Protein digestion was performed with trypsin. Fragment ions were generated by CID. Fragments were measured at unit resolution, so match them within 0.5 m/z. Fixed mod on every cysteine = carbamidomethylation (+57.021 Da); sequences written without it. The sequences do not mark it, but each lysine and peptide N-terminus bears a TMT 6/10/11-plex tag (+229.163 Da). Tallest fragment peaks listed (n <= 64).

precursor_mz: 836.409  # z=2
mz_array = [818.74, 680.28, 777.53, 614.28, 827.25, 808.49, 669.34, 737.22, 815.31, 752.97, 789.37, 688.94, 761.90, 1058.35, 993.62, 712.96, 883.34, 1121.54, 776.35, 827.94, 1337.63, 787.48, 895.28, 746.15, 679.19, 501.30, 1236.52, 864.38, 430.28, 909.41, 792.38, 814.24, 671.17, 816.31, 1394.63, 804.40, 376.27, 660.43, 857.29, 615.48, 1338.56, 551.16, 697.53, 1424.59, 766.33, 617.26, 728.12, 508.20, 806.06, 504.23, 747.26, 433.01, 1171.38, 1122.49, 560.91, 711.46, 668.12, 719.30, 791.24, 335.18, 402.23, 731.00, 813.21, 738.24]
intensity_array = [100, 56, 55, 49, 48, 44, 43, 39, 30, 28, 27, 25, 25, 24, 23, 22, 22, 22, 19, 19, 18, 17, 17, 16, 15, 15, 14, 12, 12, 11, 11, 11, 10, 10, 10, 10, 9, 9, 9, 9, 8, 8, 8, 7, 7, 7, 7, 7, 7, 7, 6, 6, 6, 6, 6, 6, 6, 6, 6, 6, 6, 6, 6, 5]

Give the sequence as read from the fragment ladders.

The neutral mass of the precursor (m/z 836.409, 2+) is 1670.803 Da.

The y series goes from the C-terminus, and its starting value is water plus a proton (19.018):
y? 335.18: +316.16 = tentatively C(+57.02) + R, order unknown
y? 551.16: +215.98 = tentatively D + T, or E + S, order unknown
y? 679.19: +128.03 = Q
y? 808.49: +129.30 = E
y? 895.28: +86.79 = S
y? 1058.35: +163.07 = Y
y? 1171.38: +113.03 = L/I
From: last y ion; to: whole peptide (MH+); difference: 500.43 = tentatively D + R, after taking off the terminal +229.16, order unknown

b series, read from the N-terminus, beginning at a proton (1.007):
b2 430.28: +429.27 = tentatively A + E, or L/I + S, or T + V, after taking off the terminal +229.16, order unknown
b3 501.30: +71.02 = A
b4 614.28: +112.98 = L/I
b5 777.53: +163.25 = Y
b6 864.38: +86.85 = S
b7 993.62: +129.24 = E
b8 1121.54: +127.92 = Q
b9 1236.52: +114.98 = D
b10 1337.63: +101.11 = T
b11 1394.63: +57.00 = G
Going from the last b ion to the whole peptide (MH+ minus water): 259.17 = tentatively C(+57.02) + V, or M + Q, order unknown

From these steps alone: (429.27 Da)ALYSEQDTG(259.17 Da). Mass does not tell L from I, so L stands for either.

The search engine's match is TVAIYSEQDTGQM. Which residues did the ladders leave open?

Gap 429.27 -> (+229.16)-TV (429.279)
Gap 259.17 -> QM (259.099)
Whole peptide: calculated 1670.802 Da, measured 1670.803.

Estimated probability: 99%
What each peak is: y3 (335.18) | a2 (402.23) | b2 (430.28) | b3 (501.30) | y5 (551.16) | b4 (614.28) | b4 isotope (615.48) | y6 (679.19) | b5 (777.53) | y7-NH3 (791.24) | y7 (808.49) | precursor-H2O++ (827.25) | b6 (864.38) | y8 (895.28) | b7 (993.62) | y9 (1058.35) | b8 (1121.54) | b8 isotope (1122.49) | y10 (1171.38) | b9 (1236.52) | b10 (1337.63) | b10 isotope (1338.56) | b11 (1394.63)